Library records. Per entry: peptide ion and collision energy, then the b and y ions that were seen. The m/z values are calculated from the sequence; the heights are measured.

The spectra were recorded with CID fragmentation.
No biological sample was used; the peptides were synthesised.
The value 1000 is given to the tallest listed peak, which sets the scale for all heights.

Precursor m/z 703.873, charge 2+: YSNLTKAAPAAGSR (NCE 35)
m/z 251.103 (30) [b2]
m/z 315.172 (40) [y7²⁺]
m/z 319.172 (50) [y3]
m/z 365.146 (160) [b3]
m/z 390.210 (50) [y4]
m/z 414.738 (30) [y9²⁺]
m/z 461.247 (40) [y5]
m/z 465.262 (50) [y10²⁺]
m/z 478.230 (110) [b4]
m/z 509.272 (20) [b10²⁺]
m/z 521.804 (70) [y11²⁺]
m/z 544.790 (110) [b11²⁺]
m/z 558.299 (1000) [y6]
m/z 579.277 (400) [b5]
m/z 616.817 (10) [b13²⁺]
m/z 622.341 (190) [y13²⁺]
m/z 629.337 (870) [y7]
m/z 700.374 (30) [y8]
m/z 707.372 (20) [b6]
m/z 778.409 (260) [b7]
m/z 828.469 (880) [y9]
m/z 849.446 (310) [b8]
m/z 929.516 (890) [y10]
m/z 1017.536 (20) [b10]
m/z 1042.600 (90) [y11]
m/z 1088.573 (30) [b11]
m/z 1156.643 (20) [y12]
m/z 1232.627 (20) [b13]

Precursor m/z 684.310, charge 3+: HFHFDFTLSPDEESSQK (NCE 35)
m/z 285.135 (20) [b2]
m/z 342.648 (40) [b5²⁺]
m/z 362.203 (20) [y3]
m/z 416.182 (40) [b6²⁺]
m/z 449.235 (40) [y4]
m/z 460.204 (550) [y8²⁺]
m/z 466.706 (200) [b7²⁺]
m/z 503.720 (220) [y9²⁺]
m/z 523.248 (470) [b8²⁺]
m/z 560.262 (80) [y10²⁺]
m/z 566.764 (1000) [b9²⁺]
m/z 569.262 (10) [b4]
m/z 578.278 (20) [y5]
m/z 610.786 (20) [y11²⁺]
m/z 615.291 (20) [b10²⁺]
m/z 672.804 (130) [b11²⁺]
m/z 707.321 (40) [y6]
m/z 737.325 (20) [b12²⁺]
m/z 801.847 (60) [b13²⁺]
m/z 822.348 (60) [y7]
m/z 831.357 (30) [b6]
m/z 845.363 (40) [b14²⁺]
m/z 888.879 (10) [b15²⁺]
m/z 919.400 (720) [y8]
m/z 932.405 (60) [b7]
m/z 952.908 (40) [b16²⁺]
m/z 1006.432 (390) [y9]
m/z 1045.489 (80) [b8]
m/z 1119.516 (50) [y10]
m/z 1132.521 (130) [b9]
m/z 1220.564 (10) [y11]

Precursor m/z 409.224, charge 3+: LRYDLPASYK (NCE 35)
m/z 274.645 (40) [b4²⁺]
m/z 283.153 (1000) [y5²⁺]
m/z 331.187 (470) [b5²⁺]
m/z 339.695 (10) [y6²⁺]
m/z 379.713 (160) [b6²⁺]
m/z 397.208 (80) [y3]
m/z 415.232 (20) [b7²⁺]
m/z 468.245 (150) [y4]
m/z 548.283 (120) [b4]
m/z 565.298 (470) [y5]
m/z 661.367 (390) [b5]

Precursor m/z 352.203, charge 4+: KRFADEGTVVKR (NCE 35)
m/z 134.766 (26) [y3³⁺]
m/z 175.119 (211) [y1]
m/z 201.645 (237) [y3²⁺]
m/z 216.640 (53) [b3²⁺]
m/z 251.179 (211) [y4²⁺]
m/z 252.158 (53) [b4²⁺]
m/z 268.805 (53) [b7³⁺]
m/z 301.703 (500) [y5²⁺]
m/z 303.214 (710) [y2]
m/z 309.672 (158) [b5²⁺]
m/z 330.214 (790) [y6²⁺]
m/z 368.533 (53) [b10³⁺]
m/z 374.193 (105) [b6²⁺]
m/z 394.735 (763) [y7²⁺]
m/z 402.282 (869) [y3]
m/z 411.231 (79) [b11³⁺]
m/z 426.570 (1000) [y11³⁺]
m/z 452.248 (816) [y8²⁺]
m/z 453.227 (447) [b8²⁺]
m/z 487.767 (158) [y9²⁺]
m/z 501.351 (158) [y4]
m/z 502.762 (158) [b9²⁺]
m/z 503.309 (79) [b4]
m/z 561.301 (132) [y10²⁺]
m/z 602.398 (53) [y5]
m/z 659.420 (26) [y6]

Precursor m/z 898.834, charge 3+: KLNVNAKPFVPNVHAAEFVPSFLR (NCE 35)
m/z 288.203 (10) [y2]
m/z 356.229 (20) [b3]
m/z 384.740 (10) [b7²⁺]
m/z 455.298 (60) [b4]
m/z 522.303 (30) [y4]
m/z 533.290 (20) [y9²⁺]
m/z 556.335 (30) [b10²⁺]
m/z 569.341 (30) [b5]
m/z 604.861 (20) [b11²⁺]
m/z 619.356 (650) [y5]
m/z 637.338 (290) [y11²⁺]
m/z 640.378 (120) [b6]
m/z 686.872 (40) [y12²⁺]
m/z 711.417 (130) [b13²⁺]
m/z 718.425 (260) [y6]
m/z 743.894 (30) [y13²⁺]
m/z 768.473 (360) [b7]
m/z 779.946 (500) [b14²⁺]
m/z 792.420 (790) [y14²⁺]
m/z 815.465 (750) [b15²⁺]
m/z 841.954 (50) [y15²⁺]
m/z 850.983 (380) [b16²⁺]
m/z 865.493 (460) [y7]
m/z 915.489 (270) [y16²⁺]
m/z 964.015 (730) [y17²⁺]
m/z 989.039 (220) [b18²⁺]
m/z 994.536 (420) [y8]
m/z 1012.594 (40) [b9]
m/z 1028.062 (210) [y18²⁺]
m/z 1038.573 (500) [b19²⁺]
m/z 1063.581 (170) [y19²⁺]
m/z 1065.573 (1000) [y9]
m/z 1087.099 (20) [b20²⁺]
m/z 1111.662 (540) [b10]
m/z 1120.602 (230) [y20²⁺]
m/z 1130.615 (30) [b21²⁺]
m/z 1136.610 (720) [y10]
m/z 1170.137 (110) [y21²⁺]
m/z 1204.150 (40) [b22²⁺]
m/z 1208.715 (20) [b11]
m/z 1227.158 (50) [y22²⁺]
m/z 1260.692 (70) [b23²⁺]
m/z 1273.669 (360) [y11]
m/z 1283.700 (50) [y23²⁺]
m/z 1322.758 (40) [b12]
m/z 1372.737 (40) [y12]
m/z 1421.826 (120) [b13]
m/z 1486.780 (20) [y13]
m/z 1583.833 (140) [y14]
m/z 1927.022 (20) [y17]

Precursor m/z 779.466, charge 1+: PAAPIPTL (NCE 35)
m/z 233.150 (10) [y2]
m/z 240.134 (130) [b3]
m/z 330.202 (610) [y3]
m/z 337.187 (140) [b4]
m/z 443.286 (20) [y4]
m/z 450.271 (1000) [b5]
m/z 540.339 (700) [y5]
m/z 547.324 (40) [b6]
m/z 611.376 (240) [y6]
m/z 648.372 (210) [b7]
m/z 682.413 (10) [y7]

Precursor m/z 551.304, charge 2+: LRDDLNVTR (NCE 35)
m/z 175.119 (120) [y1]
m/z 270.192 (120) [b2]
m/z 276.167 (60) [y2]
m/z 359.198 (10) [y6²⁺]
m/z 364.190 (10) [b6²⁺]
m/z 375.235 (50) [y3]
m/z 385.219 (170) [b3]
m/z 413.725 (20) [b7²⁺]
m/z 464.248 (30) [b8²⁺]
m/z 489.278 (110) [y4]
m/z 494.762 (80) [y8²⁺]
m/z 500.246 (870) [b4]
m/z 602.362 (1000) [y5]
m/z 613.330 (60) [b5]
m/z 717.389 (290) [y6]
m/z 727.373 (220) [b6]
m/z 826.442 (230) [b7]
m/z 832.416 (530) [y7]
m/z 927.489 (160) [b8]

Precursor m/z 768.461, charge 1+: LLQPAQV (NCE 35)
m/z 246.145 (40) [y2]
m/z 317.182 (20) [y3]
m/z 355.234 (40) [b3]
m/z 414.235 (1000) [y4]
m/z 452.287 (50) [b4]
m/z 523.324 (130) [b5]
m/z 542.293 (150) [y5]
m/z 651.382 (610) [b6]
m/z 655.377 (70) [y6]

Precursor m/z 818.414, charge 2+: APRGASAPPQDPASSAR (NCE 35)
m/z 325.198 (10) [b3]
m/z 588.310 (990) [y6]
m/z 611.326 (40) [b7]
m/z 734.369 (70) [y15²⁺]
m/z 1025.501 (70) [y10]
m/z 1048.517 (1000) [b11]
m/z 1311.629 (30) [y14]
m/z 1461.708 (30) [b16]

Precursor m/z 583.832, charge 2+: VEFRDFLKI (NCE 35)
m/z 229.118 (50) [b2]
m/z 260.197 (130) [y2]
m/z 260.678 (10) [y4²⁺]
m/z 324.161 (20) [b5²⁺]
m/z 373.281 (30) [y3]
m/z 376.187 (10) [b3]
m/z 397.695 (20) [b6²⁺]
m/z 454.237 (90) [b7²⁺]
m/z 469.777 (540) [y7²⁺]
m/z 518.285 (540) [b8²⁺]
m/z 520.349 (180) [y4]
m/z 532.288 (30) [b4]
m/z 534.298 (90) [y8²⁺]
m/z 647.315 (180) [b5]
m/z 791.477 (10) [y6]
m/z 794.383 (70) [b6]
m/z 907.467 (1000) [b7]
m/z 938.546 (60) [y7]
m/z 1035.562 (50) [b8]

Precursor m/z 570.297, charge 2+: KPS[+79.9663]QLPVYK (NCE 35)
m/z 226.155 (70) [b2]
m/z 310.176 (30) [y2]
m/z 457.723 (10) [y7²⁺]
m/z 506.297 (80) [y4]
m/z 521.212 (1000) [b4]
m/z 619.381 (10) [y5]
m/z 634.296 (30) [b5]
m/z 747.440 (30) [y6]
m/z 830.417 (30) [b7]
m/z 914.438 (90) [y7]
m/z 993.481 (20) [b8]

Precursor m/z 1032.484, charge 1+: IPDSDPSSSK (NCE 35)
m/z 321.177 (10) [y3]
m/z 408.209 (20) [y4]
m/z 505.262 (1000) [y5]
m/z 528.230 (90) [b5]
m/z 620.289 (20) [y6]
m/z 707.321 (250) [y7]
m/z 712.315 (30) [b7]
m/z 799.347 (30) [b8]
m/z 822.348 (220) [y8]
m/z 886.379 (70) [b9]
m/z 919.400 (140) [y9]